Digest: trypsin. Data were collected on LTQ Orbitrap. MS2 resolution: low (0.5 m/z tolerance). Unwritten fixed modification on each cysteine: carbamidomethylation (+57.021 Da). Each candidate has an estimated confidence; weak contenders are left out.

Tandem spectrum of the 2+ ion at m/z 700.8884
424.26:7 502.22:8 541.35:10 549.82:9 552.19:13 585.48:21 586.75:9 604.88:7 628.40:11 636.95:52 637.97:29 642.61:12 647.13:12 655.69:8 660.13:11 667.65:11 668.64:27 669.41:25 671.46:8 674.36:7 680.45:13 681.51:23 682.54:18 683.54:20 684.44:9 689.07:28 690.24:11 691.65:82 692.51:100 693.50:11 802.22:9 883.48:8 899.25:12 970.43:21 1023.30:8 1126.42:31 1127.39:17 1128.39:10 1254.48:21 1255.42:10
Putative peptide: ACAQSGKPVNIKK
ID confidence: 99%
Mods: only the fixed ones | Bonds covered: 7 of 12 | Protein: 2-dehydro-3-deoxyphosphooctonate aldolase (kdsA, B2U9C1) | Location: 122-134
Matched peaks: 502.22 y4+, 883.48 y8+, 970.43 y9+, 549.82 y10++, 585.48 y11++, 899.25 b9+, 1126.42 b11+, 1254.48 b12+, 691.65 precursor-H2O++, 1127.39 b11+ M+1, 1255.42 b12+ M+1